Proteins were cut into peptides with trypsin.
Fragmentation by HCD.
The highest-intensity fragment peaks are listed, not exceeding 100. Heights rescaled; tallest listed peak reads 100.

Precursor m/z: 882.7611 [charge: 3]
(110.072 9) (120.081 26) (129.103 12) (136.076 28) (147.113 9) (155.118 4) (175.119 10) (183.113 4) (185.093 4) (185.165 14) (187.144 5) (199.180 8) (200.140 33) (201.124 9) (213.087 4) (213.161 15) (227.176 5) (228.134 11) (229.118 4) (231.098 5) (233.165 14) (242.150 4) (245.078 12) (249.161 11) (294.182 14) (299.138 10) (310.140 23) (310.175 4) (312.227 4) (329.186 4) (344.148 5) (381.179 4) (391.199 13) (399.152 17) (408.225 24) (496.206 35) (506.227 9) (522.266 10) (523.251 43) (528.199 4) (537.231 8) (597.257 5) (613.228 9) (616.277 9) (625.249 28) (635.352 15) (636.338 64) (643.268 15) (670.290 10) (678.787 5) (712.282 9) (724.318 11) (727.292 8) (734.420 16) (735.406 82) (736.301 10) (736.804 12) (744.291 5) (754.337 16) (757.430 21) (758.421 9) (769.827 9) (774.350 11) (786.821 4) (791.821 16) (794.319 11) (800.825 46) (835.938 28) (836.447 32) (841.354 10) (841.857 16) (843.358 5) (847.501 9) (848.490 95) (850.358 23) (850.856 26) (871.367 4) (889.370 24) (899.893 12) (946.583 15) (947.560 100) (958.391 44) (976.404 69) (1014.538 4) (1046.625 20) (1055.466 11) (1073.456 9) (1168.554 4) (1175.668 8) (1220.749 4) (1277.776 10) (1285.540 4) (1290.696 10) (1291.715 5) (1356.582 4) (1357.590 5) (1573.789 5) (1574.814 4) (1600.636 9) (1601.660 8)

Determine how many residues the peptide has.
Residue count: 24.

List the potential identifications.
IYSHDGTDSPPDADEVVIVLN[Deamidated]NFK, probability 98%

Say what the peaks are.
110.072,immonium H
120.081,immonium F
129.103,y1-H2O
136.076,immonium Y
147.113,y1
185.093,int SP
185.165,int VI-CO
201.124,int EV-CO
213.087,int PD
213.161,int VI
229.118,int EV
245.078,int DE
249.161,a2
294.182,y2
310.140,int PPD
312.227,int VVI
344.148,int DEV
381.179,int PPDA
391.199,y3-NH3
399.152,int PDAD
408.225,y3
496.206,int PPDAD
506.227,y4-NH3
523.251,y4
537.231,b10^2+
616.277,b5
625.249,int PPDADE
636.338,y5
643.268,b12^2+
678.787,b13^2+
727.292,b14-H2O^2+
735.406,y6
736.301,b14^2+
736.804,b14^2+ isotope
774.350,b7
791.821,b15-H2O^2+
800.825,b15^2+
835.938,y15^2+
836.447,y15^2+ isotope
841.354,b16-H2O^2+
841.857,b16-H2O^2+ isotope
848.490,y7
850.358,b16^2+
850.856,b16^2+ isotope
871.367,b8-H2O
889.370,b8
899.893,b17^2+
947.560,y8
958.391,b9-H2O
976.404,b9
1046.625,y9
1073.456,b10
1175.668,y10
1285.540,b12
1290.696,y11
1356.582,b13
1357.590,b13 isotope
1600.636,b15

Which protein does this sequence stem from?
UDP-glucose:glycoprotein glucosyltransferase 1 (UGGT1, Q9NYU2), residues 1178 to 1201.

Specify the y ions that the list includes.
y1, y2, y3, y4, y5, y6, y7, y8, y9, y10, y11 and y15.

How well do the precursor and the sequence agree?
The error is +4.4 ppm, given a calculated m/z of 882.7572.